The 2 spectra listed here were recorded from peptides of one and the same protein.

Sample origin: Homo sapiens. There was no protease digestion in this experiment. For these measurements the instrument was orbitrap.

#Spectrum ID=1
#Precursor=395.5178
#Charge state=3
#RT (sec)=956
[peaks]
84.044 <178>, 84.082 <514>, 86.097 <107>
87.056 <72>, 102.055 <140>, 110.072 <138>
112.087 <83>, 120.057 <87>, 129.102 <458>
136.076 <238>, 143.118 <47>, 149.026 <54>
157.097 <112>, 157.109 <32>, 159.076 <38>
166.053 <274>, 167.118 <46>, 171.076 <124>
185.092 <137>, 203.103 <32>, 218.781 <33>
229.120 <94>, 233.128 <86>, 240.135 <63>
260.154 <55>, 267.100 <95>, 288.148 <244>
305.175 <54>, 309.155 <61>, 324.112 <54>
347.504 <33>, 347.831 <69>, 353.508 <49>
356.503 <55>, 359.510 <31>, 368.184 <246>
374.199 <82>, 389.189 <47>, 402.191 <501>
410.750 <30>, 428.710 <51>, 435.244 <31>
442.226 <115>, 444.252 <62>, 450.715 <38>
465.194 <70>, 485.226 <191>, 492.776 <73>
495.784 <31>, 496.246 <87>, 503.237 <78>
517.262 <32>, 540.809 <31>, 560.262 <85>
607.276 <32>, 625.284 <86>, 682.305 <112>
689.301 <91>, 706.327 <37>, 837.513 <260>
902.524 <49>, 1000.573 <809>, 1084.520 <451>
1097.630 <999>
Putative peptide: RMNTGEKTTM(ox), probability 99%
Annotation: 166.053 y1, 267.100 y2, 496.246 y4, 625.284 y5, 682.305 y6, 288.148 b2, 402.191 b3, 503.237 b4, 560.262 b5, 689.301 b6, 203.103 y2-64, 607.276 y5-18, 485.226 b4-18, 450.715 b8-18^2, 260.154 a2, 374.199 a3, 84.044 imm E-18, 84.082 imm K-17, 87.056 imm N, 102.055 imm E, 112.087 imm R-17

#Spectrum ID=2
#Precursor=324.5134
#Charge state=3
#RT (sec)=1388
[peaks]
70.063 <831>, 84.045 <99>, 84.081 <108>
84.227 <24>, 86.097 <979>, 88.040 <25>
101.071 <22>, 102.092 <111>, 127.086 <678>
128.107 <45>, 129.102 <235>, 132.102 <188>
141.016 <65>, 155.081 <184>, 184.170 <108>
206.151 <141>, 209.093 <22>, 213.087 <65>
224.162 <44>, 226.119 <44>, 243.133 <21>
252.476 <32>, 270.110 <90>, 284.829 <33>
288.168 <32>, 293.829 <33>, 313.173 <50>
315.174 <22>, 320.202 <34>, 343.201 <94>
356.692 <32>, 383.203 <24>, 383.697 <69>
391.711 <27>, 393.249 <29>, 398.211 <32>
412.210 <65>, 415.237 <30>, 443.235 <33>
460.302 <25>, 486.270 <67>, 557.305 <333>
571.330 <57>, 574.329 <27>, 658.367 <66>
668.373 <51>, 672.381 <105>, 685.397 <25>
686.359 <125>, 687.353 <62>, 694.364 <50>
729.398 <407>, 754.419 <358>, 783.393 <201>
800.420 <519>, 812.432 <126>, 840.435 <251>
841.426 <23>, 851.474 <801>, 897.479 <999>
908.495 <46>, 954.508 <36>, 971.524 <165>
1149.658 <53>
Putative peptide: GPDKARSQL, probability 98%
Annotation: 132.102 y1, 574.329 y5, 155.081 b2, 270.110 b3, 398.211 b4, 313.173 b6^2, 356.692 b7^2, 840.435 b8, 243.133 y2-17, 486.270 y4-17, 557.305 y5-17, 685.397 y6-17, 343.201 y6-17^2, 800.420 y7-17, 897.479 y8-17, 226.119 b5-18^2, 694.364 b7-18, 412.210 b8-17^2, 127.086 a2, 971.524 prec, 213.087 int. PD, 443.235 int. ARSQ, 70.063 imm P, 84.045 imm Q-17, 84.081 imm K-17, 86.097 imm L/I, 88.040 imm D, 101.071 imm Q

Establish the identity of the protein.
Syntaxin-binding protein 1 (STXBP1, P61764).

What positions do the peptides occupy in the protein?
GPDKARSQL (222-230), RMNTGEKTTM (315-324).

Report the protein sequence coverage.
A total of 19 of 594 residues (3%).